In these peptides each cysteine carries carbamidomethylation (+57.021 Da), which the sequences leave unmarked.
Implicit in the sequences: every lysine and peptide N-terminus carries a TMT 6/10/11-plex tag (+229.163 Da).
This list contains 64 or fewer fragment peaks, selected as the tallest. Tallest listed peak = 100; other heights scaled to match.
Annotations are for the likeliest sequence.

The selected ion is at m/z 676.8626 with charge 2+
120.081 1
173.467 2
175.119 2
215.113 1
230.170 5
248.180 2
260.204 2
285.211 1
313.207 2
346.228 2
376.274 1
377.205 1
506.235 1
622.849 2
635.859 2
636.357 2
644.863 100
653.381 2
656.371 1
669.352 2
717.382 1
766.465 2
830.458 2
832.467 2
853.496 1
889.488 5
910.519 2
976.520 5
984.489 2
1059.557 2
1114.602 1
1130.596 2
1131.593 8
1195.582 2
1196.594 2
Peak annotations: 175.119 (y1 +R) | 832.467 (y8) | 889.488 (y9 +G) | 976.520 (y10 +S) | 377.205 (b1 +M[+15.9949]) | 717.382 (b5) | 830.458 (b6 +I) | 215.113 (y2-NH3) | 506.235 (y5-NH3) | 653.381 (b5-CH4SO) | 766.465 (b6-CH4SO) | 853.496 (b7-CH4SO) | 910.519 (b8-CH4SO) | 1114.602 (b10-CH4SO) | 644.863 (parent-CH4SO++) | 120.081 (imm. F) | 230.170 (tag ion)
Best match: M[+15.9949]SGPVISGFGR (prob. 90%)
Matched intensity: 78% | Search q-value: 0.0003 | Protein: Riboflavin kinase (CTHT_0041380, G0SA87) | Location: 24-34 | Taxon: Chaetomium thermophilum | Precursor neutral mass: 1351.711 Da | Order taken from the database: P4-V5, S7-G10

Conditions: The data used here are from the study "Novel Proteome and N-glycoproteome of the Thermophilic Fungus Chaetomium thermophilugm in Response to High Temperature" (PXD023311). Sample origin: Thermochaetoides thermophila. Sample conditions: strain: CGMCC 3.17990; material: mycelium; medium: CCM medium; time: 3 days growth; temperature: 30, 50 and 55 °C mixed in one TMT set; fraction: 4. Digestion of the proteins employed trypsin. Setup: Q Exactive Plus, HCD.